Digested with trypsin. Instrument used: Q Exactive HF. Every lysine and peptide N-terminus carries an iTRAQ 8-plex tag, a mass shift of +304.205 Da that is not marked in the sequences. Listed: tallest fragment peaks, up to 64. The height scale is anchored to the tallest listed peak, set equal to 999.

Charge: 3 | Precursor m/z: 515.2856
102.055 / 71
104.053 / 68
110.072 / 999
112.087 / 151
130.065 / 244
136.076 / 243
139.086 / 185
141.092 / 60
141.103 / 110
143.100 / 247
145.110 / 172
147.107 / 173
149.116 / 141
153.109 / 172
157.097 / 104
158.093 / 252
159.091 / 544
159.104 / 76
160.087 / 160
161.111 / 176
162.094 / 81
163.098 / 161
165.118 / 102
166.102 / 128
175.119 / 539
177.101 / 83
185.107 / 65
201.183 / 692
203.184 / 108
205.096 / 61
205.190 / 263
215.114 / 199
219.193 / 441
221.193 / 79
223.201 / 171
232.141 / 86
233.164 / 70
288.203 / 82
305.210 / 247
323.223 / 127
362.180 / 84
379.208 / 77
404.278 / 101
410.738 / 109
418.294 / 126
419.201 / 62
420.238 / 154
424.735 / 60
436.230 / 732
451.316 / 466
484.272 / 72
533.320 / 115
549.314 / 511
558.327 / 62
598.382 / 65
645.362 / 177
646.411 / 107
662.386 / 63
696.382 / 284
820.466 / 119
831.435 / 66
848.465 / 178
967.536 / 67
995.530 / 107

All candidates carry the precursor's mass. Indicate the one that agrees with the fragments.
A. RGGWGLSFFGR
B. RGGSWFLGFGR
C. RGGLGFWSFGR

Candidate B: RGGSWFLGFGR. Matched fragment ions of the b and y series: 3 for A, 10 for B and 3 for C.

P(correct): 99%
Marked peaks: 175.119 = y1 | 232.141 = y2 | 379.208 = y3 | 436.230 = y4 | 549.314 = y5 | 696.382 = y6 | 662.386 = b4 | 848.465 = b5 | 424.735 = b5²⁺ | 995.530 = b6 | 158.093 = y1-NH3 | 215.114 = y2-NH3 | 362.180 = y3-NH3 | 419.201 = y4-NH3 | 558.327 = b3-NH3 | 645.362 = b4-NH3 | 831.435 = b5-NH3 | 967.536 = a6 | 112.087 = immonium R-NH3 | 159.091 = immonium W | 305.210 = intact tag